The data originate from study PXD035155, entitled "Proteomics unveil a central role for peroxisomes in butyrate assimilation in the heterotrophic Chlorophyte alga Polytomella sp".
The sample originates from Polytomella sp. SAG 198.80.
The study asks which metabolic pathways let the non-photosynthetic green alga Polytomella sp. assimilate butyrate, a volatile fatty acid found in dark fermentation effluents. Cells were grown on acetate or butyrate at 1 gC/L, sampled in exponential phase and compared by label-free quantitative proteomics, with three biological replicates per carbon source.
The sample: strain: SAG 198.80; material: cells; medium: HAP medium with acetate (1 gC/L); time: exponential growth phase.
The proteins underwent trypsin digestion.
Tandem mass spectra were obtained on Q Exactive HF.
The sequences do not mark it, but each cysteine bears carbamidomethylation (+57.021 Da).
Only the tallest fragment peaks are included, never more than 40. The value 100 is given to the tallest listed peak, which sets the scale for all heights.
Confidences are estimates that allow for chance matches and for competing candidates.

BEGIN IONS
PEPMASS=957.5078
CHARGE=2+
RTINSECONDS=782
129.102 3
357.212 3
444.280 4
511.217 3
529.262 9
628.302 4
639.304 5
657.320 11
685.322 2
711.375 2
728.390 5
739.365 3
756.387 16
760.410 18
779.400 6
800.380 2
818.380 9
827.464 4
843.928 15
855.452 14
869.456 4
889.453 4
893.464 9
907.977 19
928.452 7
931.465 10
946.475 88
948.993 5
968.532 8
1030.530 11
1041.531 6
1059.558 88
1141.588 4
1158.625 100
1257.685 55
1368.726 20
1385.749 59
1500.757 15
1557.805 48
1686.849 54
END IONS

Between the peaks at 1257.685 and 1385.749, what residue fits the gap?
It works out to 128.064, which fits glutamine (Q) (residue mass 128.059).

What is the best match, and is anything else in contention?
VKEGDQVVIGECRPLSK, probability 0.99

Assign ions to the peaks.
129.102 [y1-H2O]; 357.212 [b3]; 444.280 [y4]; 529.262 [b5]; 639.304 [b6-H2O]; 657.320 [b6]; 728.390 [a7]; 739.365 [b7-NH3]; 756.387 [b7]; 760.410 [y6]; 779.400 [y14++]; 827.464 [a8]; 843.928 [y15++]; 855.452 [b8]; 889.453 [y7]; 907.977 [y16++]; 928.452 [y8-H2O]; 946.475 [y8]; 948.993 [precursor-NH3++]; 968.532 [b9]; 1041.531 [y9-H2O]; 1059.558 [y9]; 1141.588 [y10-NH3]; 1158.625 [y10]; 1257.685 [y11]; 1368.726 [y12-NH3]; 1385.749 [y12]; 1500.757 [y13]; 1557.805 [y14]; 1686.849 [y15]

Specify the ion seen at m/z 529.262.
At m/z 529.262: b5, corresponding to the first 5 residues (VKEGD), charge 1+.

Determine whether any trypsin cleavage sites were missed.
Yes, 1: after K2.

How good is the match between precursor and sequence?
The calculated m/z comes out at 957.5093, for an error of -1.6 ppm.